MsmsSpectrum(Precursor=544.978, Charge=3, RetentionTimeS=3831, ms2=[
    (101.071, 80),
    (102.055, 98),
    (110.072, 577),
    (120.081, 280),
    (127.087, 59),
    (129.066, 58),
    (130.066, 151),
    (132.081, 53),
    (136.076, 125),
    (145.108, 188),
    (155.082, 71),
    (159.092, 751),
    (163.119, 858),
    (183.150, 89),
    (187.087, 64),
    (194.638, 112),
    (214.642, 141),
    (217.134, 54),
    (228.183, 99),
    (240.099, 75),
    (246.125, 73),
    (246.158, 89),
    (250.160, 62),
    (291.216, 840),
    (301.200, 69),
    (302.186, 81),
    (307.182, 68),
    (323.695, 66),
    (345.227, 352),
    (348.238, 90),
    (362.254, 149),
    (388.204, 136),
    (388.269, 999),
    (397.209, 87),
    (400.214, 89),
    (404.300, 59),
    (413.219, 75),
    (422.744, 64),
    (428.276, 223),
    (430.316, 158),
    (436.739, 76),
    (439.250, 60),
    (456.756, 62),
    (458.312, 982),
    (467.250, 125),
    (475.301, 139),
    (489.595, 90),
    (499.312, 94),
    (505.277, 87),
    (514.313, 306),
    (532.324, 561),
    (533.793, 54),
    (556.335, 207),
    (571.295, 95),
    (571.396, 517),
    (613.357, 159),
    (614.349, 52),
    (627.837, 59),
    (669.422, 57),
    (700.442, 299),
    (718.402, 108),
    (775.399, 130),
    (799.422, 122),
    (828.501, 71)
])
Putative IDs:
#1 [iTRAQ4plex]-TVIIEQSWGSPK[iTRAQ4plex] 99%
Modified residues: an iTRAQ 4-plex tag on the N-terminus and an iTRAQ 4-plex tag on K12 | Formula: C69[13C]6H121N17[15N]2O21 | Share of listed intensity explained: 53% | Bonds covered: 11 of 11 | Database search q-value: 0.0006 | Protein match: 60 kDa heat shock protein, mitochondrial (HSPD1, P10809) | Protein positions: 61-72 | Protein's organism: Homo sapiens
Fragment matches:
388.269,y2+
458.312,b3+
291.216,y1+
159.092,W immonium
532.324,y4+
571.396,b4+
345.227,b2+
514.313,y4-H2O+
700.442,b5+
430.316,a3+
475.301,y3+
467.250,y7++
194.638,y2++
718.402,y5+
102.055,E immonium
246.158,b1+
101.071,Q immonium
828.501,b6+

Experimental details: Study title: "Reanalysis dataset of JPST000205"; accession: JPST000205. Species of origin: Homo sapiens. iTRAQ 4-plex labelled peptides from HCT116 clones, SCX fractionation, reversed-phase LC-MS/MS on LTQ Orbitrap Velos with HCD (and CID) fragmentation. Recorded for this sample: strain: HCT116; material: cells; health: colorectal cancer; itraq mix: metastatic clone (116, 117) vs non-metastatic parent clone (114, 115). Proteins were proteolysed with trypsin. Tandem mass spectra were obtained on LTQ Orbitrap Velos.